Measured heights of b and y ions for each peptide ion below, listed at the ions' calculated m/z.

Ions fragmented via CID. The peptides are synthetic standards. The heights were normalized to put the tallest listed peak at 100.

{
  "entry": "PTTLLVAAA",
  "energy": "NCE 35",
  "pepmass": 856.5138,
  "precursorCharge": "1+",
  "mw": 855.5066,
  "msms": [[413.2395, 3, "b4"], [526.3235, 14, "b5"], [625.3920, 47, "b6"], [696.4291, 55, "b7"], [767.4662, 100, "b8"]]
}

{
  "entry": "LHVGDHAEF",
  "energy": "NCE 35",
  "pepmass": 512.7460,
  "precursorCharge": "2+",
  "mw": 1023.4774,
  "msms": [[166.0863, 5, "y1"], [251.1503, 44, "b2"], [252.1161, 4, "y4²⁺"], [295.1288, 2, "y2"], [330.1666, 8, "b6²⁺"], [350.2187, 20, "b3"], [366.1660, 11, "y3"], [407.2401, 2, "b4"], [430.2065, 100, "b8²⁺"], [456.2039, 25, "y8²⁺"], [503.2249, 17, "y4"], [522.2671, 2, "b5"], [618.2518, 1, "y5"], [659.3260, 9, "b6"], [675.2733, 18, "y6"], [730.3631, 15, "b7"], [774.3417, 46, "y7"], [859.4057, 5, "b8"]]
}

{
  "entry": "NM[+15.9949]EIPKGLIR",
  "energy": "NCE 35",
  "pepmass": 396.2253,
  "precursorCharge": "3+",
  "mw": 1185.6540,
  "msms": [[175.1190, 21, "y1"], [201.1472, 6, "y3²⁺"], [262.0856, 21, "b2"], [288.2030, 15, "y2"], [293.7054, 15, "y5²⁺"], [342.2318, 100, "y6²⁺"], [365.1836, 18, "b6²⁺"], [391.1282, 38, "b3"], [398.7738, 18, "y7²⁺"], [401.2871, 6, "y3"], [450.2364, 9, "b8²⁺"], [458.3085, 35, "y4"], [463.2951, 76, "y8²⁺"], [504.2122, 12, "b4"], [506.7784, 6, "b9²⁺"], [536.8128, 47, "y9²⁺"], [586.4035, 12, "y5"], [601.2650, 3, "b5"], [683.4563, 6, "y6"]]
}

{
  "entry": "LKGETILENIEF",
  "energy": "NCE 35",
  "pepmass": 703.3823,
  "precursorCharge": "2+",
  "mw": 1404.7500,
  "msms": [[242.1863, 5, "b2"], [295.1288, 15, "y2"], [408.2129, 2, "y3"], [428.2504, 8, "b4"], [442.7580, 5, "b8²⁺"], [499.7795, 8, "b9²⁺"], [522.2559, 10, "y4"], [529.2980, 12, "b5"], [556.3215, 35, "b10²⁺"], [620.8428, 100, "b11²⁺"], [642.3821, 62, "b6"], [646.8403, 27, "y11²⁺"], [651.2985, 35, "y5"], [755.4662, 50, "b7"], [764.3825, 35, "y6"], [877.4666, 8, "y7"], [884.5088, 45, "b8"], [978.5142, 10, "y8"], [998.5517, 22, "b9"], [1111.6357, 92, "b10"], [1164.5782, 10, "y10"], [1240.6783, 20, "b11"]]
}

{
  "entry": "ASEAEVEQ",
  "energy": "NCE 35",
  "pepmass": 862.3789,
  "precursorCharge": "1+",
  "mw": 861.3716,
  "msms": [[276.1190, 2, "y2"], [288.1190, 3, "b3"], [359.1561, 4, "b4"], [375.1874, 3, "y3"], [488.1987, 17, "b5"], [504.2300, 13, "y4"], [575.2672, 2, "y5"], [587.2672, 68, "b6"], [704.3098, 3, "y6"], [716.3098, 100, "b7"]]
}

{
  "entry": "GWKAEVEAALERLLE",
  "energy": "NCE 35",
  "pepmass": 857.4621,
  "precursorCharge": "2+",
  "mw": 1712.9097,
  "msms": [[372.2030, 1, "b3"], [443.2401, 7, "b4"], [530.3297, 10, "y4"], [572.2827, 7, "b5"], [659.3723, 12, "y5"], [670.8515, 12, "b12²⁺"], [671.3511, 22, "b6"], [671.8643, 4, "y12²⁺"], [727.3936, 46, "b13²⁺"], [735.9117, 16, "y13²⁺"], [772.4564, 17, "y6"], [783.9355, 100, "b14²⁺"], [800.3937, 9, "b7"], [828.9514, 2, "y14²⁺"], [843.4935, 11, "y7"], [871.4308, 5, "b8"], [914.5306, 23, "y8"], [942.4680, 9, "b9"], [1043.5731, 26, "y9"], [1055.5520, 9, "b10"], [1142.6416, 21, "y10"], [1184.5946, 7, "b11"], [1271.6842, 18, "y11"], [1340.6957, 5, "b12"], [1342.7213, 26, "y12"], [1453.7798, 2, "b13"], [1470.8163, 1, "y13"]]
}